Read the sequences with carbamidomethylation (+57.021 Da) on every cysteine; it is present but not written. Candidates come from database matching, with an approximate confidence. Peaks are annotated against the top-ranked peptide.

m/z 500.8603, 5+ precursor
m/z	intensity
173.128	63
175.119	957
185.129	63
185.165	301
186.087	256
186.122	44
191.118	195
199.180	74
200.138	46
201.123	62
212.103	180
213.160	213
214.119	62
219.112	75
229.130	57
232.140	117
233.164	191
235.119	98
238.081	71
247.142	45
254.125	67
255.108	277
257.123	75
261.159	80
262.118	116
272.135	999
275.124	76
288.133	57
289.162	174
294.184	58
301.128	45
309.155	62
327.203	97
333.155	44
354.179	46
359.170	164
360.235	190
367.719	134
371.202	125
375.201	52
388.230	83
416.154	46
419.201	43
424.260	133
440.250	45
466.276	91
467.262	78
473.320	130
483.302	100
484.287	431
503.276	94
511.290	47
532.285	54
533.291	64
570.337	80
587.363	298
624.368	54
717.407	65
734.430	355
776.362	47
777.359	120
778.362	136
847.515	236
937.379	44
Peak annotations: 175.12 -> y1, 734.43 -> y6, 587.36 -> y5, 186.09 -> b2, 847.52 -> y7, 360.24 -> y3, 367.72 -> y6^2+, 424.26 -> y7^2+, 473.32 -> y4, 232.14 -> y2, 570.34 -> y5-17, 257.12 -> b3, 717.41 -> y6-17, 294.18 -> y5^2+, 229.13 -> a3, 375.20 -> internal LFN, 416.15 -> internal HYD, 333.16 -> internal NAF
Possible peptides:
  ANAFLSPHHYDSEAILFNIKGR (0.90)
Modifications: none
Molecular formula: C114H170N32O32
Calculated monoisotopic mass: 2499.2659 Da
Explained intensity: 37%
Bonds covered: 9 of 21
Measured neutral mass: 2499.265 Da

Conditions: Proteins were proteolysed with trypsin. Fragmented using HCD.